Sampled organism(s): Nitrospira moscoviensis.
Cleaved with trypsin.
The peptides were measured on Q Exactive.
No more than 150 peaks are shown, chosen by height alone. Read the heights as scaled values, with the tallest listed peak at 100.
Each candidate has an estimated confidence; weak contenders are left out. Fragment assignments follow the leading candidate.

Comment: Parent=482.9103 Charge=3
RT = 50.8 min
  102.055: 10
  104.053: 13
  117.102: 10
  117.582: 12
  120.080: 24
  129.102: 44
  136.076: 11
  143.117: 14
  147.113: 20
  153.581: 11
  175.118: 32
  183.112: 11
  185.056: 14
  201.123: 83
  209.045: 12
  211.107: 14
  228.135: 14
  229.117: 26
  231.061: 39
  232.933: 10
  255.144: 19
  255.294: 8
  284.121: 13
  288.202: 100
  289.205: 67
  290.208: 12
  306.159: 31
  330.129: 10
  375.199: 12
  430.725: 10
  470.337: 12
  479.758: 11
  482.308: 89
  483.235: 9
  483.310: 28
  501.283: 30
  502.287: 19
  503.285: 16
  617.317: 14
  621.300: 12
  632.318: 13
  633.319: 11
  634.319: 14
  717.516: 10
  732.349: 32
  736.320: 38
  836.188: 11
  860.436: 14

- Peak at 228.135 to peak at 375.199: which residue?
  That is a gap of 147.064, so it matches phenylalanine (F) (residue mass 147.068).

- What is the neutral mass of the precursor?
  Mass (neutral) 1445.709 Da, computed as (m/z − 1.00728) × 3.

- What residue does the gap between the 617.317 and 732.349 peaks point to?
  A gap of 115.032 fits aspartate (D), residue mass 115.027.

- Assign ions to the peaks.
  175.12 (y1), 617.32 (y5), 732.35 (y6), 860.44 (y7), 430.73 (y7++), 228.14 (b2), 375.20 (b3), 211.11 (b2-NH3), 102.06 (E immonium), 120.08 (F immonium)

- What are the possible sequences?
  VQFDPKDLEAER (confidence 0.99)

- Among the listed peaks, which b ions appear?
  b2 and b3.

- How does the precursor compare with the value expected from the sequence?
  Theoretical m/z 482.9123; mass error -4.1 ppm.

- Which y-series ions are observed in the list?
  y1, y5, y6 and y7.

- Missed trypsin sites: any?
  The missed-cleavage count is 1, with no cut after K6.